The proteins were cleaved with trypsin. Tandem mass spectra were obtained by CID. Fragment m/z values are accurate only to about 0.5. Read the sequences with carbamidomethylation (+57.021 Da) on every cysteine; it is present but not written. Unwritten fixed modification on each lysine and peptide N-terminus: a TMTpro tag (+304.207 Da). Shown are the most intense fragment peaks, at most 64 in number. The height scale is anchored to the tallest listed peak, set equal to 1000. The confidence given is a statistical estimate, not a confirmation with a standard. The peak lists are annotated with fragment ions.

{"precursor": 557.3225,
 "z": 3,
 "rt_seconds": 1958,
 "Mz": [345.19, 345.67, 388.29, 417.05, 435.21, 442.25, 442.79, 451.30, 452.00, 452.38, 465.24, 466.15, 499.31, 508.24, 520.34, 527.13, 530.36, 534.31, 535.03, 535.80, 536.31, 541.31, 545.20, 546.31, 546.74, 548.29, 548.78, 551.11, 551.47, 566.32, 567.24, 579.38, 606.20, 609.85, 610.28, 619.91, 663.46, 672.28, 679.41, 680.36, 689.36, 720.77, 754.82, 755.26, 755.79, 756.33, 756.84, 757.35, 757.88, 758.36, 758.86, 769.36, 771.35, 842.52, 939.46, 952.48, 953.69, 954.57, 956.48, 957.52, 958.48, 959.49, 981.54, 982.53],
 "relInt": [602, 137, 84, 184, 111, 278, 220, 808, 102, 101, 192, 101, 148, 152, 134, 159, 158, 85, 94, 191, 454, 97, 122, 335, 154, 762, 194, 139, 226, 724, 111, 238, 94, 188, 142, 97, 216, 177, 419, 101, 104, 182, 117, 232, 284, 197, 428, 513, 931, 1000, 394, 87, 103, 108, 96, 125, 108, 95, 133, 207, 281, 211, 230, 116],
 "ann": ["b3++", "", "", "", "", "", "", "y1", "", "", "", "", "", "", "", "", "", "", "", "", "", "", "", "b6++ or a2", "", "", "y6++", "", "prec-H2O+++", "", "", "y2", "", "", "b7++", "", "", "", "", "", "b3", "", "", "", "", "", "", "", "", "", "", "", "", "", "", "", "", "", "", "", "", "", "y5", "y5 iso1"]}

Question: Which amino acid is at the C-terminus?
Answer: Lysine, i.e. K.

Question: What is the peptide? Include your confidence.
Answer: {"RLDCLEQK": "fairly high"}

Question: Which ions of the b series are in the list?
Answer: b3 and b7.

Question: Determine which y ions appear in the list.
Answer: y1, y2, y5 and y6.